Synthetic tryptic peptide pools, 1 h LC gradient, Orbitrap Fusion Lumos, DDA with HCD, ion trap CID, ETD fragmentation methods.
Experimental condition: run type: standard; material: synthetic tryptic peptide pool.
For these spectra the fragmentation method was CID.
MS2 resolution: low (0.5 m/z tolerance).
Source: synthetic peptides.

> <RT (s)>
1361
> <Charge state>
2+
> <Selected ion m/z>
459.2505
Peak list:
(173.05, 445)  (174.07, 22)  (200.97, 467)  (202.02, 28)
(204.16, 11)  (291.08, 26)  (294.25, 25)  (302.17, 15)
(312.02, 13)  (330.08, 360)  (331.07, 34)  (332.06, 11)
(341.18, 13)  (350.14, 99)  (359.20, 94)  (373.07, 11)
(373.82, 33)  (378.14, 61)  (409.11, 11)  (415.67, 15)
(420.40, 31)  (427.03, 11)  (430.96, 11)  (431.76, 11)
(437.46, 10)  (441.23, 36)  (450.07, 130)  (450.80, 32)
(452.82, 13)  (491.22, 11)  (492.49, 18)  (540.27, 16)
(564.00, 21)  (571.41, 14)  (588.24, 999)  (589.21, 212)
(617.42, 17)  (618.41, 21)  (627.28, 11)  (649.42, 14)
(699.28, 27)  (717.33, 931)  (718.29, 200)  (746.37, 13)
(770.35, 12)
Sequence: LSEPLSSGK
Confidence: moderate, 75%
Not ruled out: anything else (very low, 25%)
Neutral mass: 916.486 Da
Fragment annotation: y_6 at 588.24, y_7 at 717.33, b_2 at 200.97, a_2 at 173.05, b_3 at 330.08, y_6 M+1 at 589.21, y_7 M+1 at 718.29, precursor-H2O 2+ at 450.07, y_7-H2O 2+ at 350.14, y_7 2+ at 359.20, y_4 at 378.14, y_7-H2O at 699.28, y_3 at 291.08